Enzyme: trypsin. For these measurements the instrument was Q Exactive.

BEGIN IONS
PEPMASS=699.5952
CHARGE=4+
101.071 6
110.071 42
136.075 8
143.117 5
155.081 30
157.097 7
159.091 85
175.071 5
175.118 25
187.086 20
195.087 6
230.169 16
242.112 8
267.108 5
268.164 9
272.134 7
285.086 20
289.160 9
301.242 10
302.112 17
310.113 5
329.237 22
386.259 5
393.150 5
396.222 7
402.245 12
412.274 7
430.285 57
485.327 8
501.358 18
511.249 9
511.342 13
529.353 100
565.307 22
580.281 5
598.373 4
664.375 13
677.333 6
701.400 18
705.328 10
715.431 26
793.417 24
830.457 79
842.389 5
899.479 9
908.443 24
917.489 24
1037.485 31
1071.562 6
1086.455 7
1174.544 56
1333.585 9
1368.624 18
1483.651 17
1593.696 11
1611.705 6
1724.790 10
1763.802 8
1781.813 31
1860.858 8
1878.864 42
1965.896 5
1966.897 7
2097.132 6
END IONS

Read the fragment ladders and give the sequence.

Since the precursor at m/z 699.5952 has charge 4+, its neutral mass is 2794.352 Da.

y series read C-terminus first; origin at water plus a proton (19.018):
y1 175.118: +156.100 = R
y2 289.160: +114.042 = N
y3 402.245: +113.085 = L/I
y4 565.307: +163.062 = Y
y5 664.375: +99.068 = V
y6 793.417: +129.042 = E
y7 908.443: +115.026 = D
y8 1037.485: +129.042 = E
y9 1174.544: +137.059 = H
y11 1368.624: +194.080 = maybe G + H; order not shown
y12 1483.651: +115.027 = D
y13 1611.705: +128.054 = Q
y14 1724.790: +113.085 = L/I
y15 1781.813: +57.023 = G
y16 1878.864: +97.051 = P
y17 1965.896: +87.032 = S
Taking the last y ion from MH+ leaves 829.46 = a stretch of undetermined residues

The b-ion series, read from the N-terminus, with a start of 1.007 (one proton):
b1 329.237: +328.230 = V with the terminal +229.16
b2 430.285: +101.048 = T
b3 529.353: +99.068 = V
b4 715.431: +186.078 = W
b5 830.457: +115.026 = D
b6 917.489: +87.032 = S
b8 1071.562: +154.073 = maybe G + P; order not shown

Combined: [TMT6plex]-VTVWDSPGLQD[194.080]HEDEVYLNR. These steps give only the mass of each gap. Read L as L or I.

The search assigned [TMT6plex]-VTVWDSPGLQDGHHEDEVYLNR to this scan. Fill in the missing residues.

The gap of 194.080 is GH, calculated 194.080.
The peptide's calculated mass is 2794.351 Da.

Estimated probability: 0.99
Interpreted peaks: Imm-Q (101.071), Imm-H (110.071), Imm-Y (136.075), int(PG) (155.081), Imm-W (159.091), y1+ (175.118), int(GH) (195.087), cleaved tag (230.169), int(SPG) (242.112), int(HE) (267.108), int(PGL) (268.164), y2-NH3+ (272.134), y2+ (289.160), a1+ (301.242), int(WD) (302.112), int(DGH) (310.113), b1+ (329.237), int(PGLQ) (396.222), y3+ (402.245), b2-H2O+ (412.274), b2+ (430.285), a3+ (501.358), int(PGLQD) (511.249), b3-H2O+ (511.342), b3+ (529.353), y4+ (565.307), y5+ (664.375), b4+ (715.431), y6+ (793.417), b5+ (830.457), b6-H2O+ (899.479), y7+ (908.443), b6+ (917.489), y8+ (1037.485), b8+ (1071.562), y9+ (1174.544), y11+ (1368.624), y12+ (1483.651), y13-H2O+ (1593.696), y13+ (1611.705), y14+ (1724.790), y15-H2O+ (1763.802), y15+ (1781.813), y16-H2O+ (1860.858), y16+ (1878.864), y17+ (1965.896), y17+ 13C (1966.897)